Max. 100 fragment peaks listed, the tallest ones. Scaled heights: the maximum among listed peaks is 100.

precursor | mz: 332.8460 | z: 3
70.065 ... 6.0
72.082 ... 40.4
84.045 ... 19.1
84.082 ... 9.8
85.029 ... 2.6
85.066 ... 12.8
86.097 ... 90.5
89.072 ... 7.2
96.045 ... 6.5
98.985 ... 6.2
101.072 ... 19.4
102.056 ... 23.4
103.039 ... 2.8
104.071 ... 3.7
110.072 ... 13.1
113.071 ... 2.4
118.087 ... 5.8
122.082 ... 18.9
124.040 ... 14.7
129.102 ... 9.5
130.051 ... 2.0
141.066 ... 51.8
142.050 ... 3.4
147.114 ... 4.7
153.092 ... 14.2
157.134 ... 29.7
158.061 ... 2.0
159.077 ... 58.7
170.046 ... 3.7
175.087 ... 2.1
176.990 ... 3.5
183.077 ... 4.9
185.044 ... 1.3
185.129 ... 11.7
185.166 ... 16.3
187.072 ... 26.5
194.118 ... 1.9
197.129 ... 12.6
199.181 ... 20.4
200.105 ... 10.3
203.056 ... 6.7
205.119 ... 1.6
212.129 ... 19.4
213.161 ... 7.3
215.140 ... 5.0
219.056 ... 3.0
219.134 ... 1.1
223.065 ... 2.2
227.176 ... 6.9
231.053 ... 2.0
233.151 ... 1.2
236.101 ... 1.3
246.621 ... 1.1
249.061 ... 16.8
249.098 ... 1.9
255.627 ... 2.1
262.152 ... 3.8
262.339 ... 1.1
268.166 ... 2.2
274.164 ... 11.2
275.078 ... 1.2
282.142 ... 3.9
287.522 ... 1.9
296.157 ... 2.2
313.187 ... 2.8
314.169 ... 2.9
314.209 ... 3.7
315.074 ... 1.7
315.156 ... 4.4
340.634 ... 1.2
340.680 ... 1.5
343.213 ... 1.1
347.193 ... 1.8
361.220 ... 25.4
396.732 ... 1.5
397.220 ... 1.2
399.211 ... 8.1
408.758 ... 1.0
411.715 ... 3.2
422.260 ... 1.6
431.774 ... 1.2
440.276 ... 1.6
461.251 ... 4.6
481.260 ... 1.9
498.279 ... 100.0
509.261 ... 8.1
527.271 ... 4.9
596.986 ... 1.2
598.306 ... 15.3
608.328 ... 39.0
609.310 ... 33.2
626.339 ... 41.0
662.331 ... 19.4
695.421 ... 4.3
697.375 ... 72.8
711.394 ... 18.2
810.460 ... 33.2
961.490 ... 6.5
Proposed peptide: GELAQHSRV
Estimated confidence: confident, 99%
Mods: none | Chemical formula: C41H69N15O14 | Calculated monoisotopic mass: 995.5148 Da | Bond coverage: 6 of 8 | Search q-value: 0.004 | From protein: Zinc finger protein 581 (ZNF581, Q9P0T4) | Location: 158-166 | Protein's organism: Homo sapiens | Residues whose order the peaks leave open: G1-E2, S7-R8
Matched peaks: 118.09 = y1, 361.22 = y3, 498.28 = y4, 626.34 = y5, 697.38 = y6, 810.46 = y7, 187.07 = b2, 343.21 = y3-18, 608.33 = y5-18, 609.31 = y5-17, 340.68 = y6-17(2+), 396.73 = y7-18(2+), 397.22 = y7-17(2+), 461.25 = y8-18(2+), 159.08 = a2, 157.13 = int(LA-28), 185.13 = int(LA), 200.11 = int(AQ), 313.19 = int(LAQ), 509.26 = int(QHSR), 72.08 = immonium V, 84.05 = immonium E-18, 86.10 = immonium L/I, 101.07 = immonium Q, 102.06 = immonium E, 110.07 = immonium H

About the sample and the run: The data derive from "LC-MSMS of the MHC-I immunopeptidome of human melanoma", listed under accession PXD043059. Material from Homo sapiens was analysed. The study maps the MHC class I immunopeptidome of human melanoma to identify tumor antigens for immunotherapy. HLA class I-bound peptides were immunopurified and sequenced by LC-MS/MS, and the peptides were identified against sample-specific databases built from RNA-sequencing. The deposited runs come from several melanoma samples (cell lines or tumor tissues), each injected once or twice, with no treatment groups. Sample conditions: extract: MHC class I immunoprecipitated peptides. A protease was not used on the sample before the peptides were measured. The experiment used orbitrap as its mass spectrometer.